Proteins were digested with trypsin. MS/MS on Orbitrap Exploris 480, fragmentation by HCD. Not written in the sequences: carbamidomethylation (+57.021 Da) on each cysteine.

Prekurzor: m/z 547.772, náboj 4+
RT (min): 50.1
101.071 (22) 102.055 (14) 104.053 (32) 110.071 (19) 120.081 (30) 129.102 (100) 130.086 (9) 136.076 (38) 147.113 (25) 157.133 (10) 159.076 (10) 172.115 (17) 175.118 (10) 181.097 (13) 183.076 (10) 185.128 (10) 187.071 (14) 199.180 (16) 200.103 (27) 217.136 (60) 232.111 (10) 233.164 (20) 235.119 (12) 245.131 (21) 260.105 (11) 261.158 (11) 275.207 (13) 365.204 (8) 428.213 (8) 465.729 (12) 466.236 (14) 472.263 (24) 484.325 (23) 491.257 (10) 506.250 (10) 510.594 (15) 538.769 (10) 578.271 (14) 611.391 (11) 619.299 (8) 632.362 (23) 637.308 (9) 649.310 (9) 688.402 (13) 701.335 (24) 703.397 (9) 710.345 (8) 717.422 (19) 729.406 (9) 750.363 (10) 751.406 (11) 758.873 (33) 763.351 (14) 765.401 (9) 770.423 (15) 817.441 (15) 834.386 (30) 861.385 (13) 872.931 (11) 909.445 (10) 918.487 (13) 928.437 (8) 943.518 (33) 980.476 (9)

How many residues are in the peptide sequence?
19 amino acid residues.

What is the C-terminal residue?
That is lysine (K).

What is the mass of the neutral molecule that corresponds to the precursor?
Result 2187.059 Da; calc: (m/z − 1.00728) × 4.

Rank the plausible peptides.
* MLAQLDPHSTYNNAEEVKK [very strong]

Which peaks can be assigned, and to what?
immonium Q (101.071) | immonium E (102.055) | immonium M (104.053) | immonium H (110.071) | y1-H2O (129.102) | y1-NH3 (130.086) | immonium Y (136.076) | y1 (147.113) | a2 (217.136) | b2 (245.131) | y2 (275.207) | y11+++ (428.213) | y13+++ (506.250) | y5 (632.362) | y12-H2O++ (701.335) | y6 (703.397) | y12++ (710.345) | y13-NH3++ (750.363) | y13++ (758.873) | y7 (817.441) | y15++ (872.931) | y16-NH3++ (928.437)

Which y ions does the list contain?
y1, y2, y5, y6, y7, y11, y12, y13 and y15.

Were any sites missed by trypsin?
1 missed, following K18.